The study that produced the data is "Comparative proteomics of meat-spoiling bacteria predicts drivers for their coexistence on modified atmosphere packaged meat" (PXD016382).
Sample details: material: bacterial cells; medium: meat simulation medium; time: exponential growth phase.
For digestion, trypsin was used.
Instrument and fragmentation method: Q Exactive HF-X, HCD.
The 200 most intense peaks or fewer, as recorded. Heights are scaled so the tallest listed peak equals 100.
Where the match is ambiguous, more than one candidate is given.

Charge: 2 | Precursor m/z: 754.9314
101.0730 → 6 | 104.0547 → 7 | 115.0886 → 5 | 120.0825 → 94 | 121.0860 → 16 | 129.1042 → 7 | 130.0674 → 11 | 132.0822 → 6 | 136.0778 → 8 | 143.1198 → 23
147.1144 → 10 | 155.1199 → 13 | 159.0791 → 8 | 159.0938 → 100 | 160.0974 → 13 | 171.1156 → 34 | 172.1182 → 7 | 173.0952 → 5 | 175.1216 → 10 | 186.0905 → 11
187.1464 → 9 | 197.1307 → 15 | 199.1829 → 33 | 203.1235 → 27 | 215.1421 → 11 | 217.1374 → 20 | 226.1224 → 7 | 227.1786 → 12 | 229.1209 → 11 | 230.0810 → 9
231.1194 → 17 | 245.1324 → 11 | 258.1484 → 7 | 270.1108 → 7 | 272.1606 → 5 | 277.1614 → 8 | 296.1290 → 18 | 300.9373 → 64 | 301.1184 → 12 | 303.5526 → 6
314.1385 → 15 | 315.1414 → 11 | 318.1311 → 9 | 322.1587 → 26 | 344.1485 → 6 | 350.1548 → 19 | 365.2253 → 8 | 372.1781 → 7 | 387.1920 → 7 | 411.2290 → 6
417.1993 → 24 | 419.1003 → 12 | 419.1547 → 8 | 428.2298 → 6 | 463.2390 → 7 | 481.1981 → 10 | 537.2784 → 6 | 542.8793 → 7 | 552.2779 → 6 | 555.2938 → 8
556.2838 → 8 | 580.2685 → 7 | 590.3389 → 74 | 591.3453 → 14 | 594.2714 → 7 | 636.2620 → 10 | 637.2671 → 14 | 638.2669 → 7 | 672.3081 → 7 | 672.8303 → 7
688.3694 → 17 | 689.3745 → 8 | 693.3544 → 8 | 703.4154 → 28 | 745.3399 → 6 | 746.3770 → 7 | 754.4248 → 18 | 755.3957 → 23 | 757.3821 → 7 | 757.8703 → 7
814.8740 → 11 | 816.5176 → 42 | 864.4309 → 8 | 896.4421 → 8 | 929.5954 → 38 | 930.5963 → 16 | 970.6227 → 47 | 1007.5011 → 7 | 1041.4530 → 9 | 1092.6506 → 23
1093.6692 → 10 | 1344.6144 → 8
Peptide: VMWYIILPQAFK (firm)
PTMs: none
Formula: C76H113N15O15S
Precursor error: +14.6 ppm
Explained intensity: 43%
Order not fixed by the main ion series: V1-M2, P8-Q9, A10-F11
Peak annotations: imm W (159.0938); imm F (120.0825); y5 (590.3389); y7 (816.5176); y8 (929.5954); y6 (703.4154); a2 (203.1235); b3 (417.1993); y9 (1092.6506); b2 (231.1194); y8 iso1 (930.5963); imm F iso1 (121.0860); y5 iso1 (591.3453); imm W iso1 (160.0974); y1 (147.1144); MWY internal (481.1981); y3 (365.2253); imm Y (136.0778); b5 (693.3544); y2-NH3 (277.1614); y1-H2O (129.1042); b4 (580.2685); WYI internal (463.2390); imm M (104.0547); imm Q (101.0730)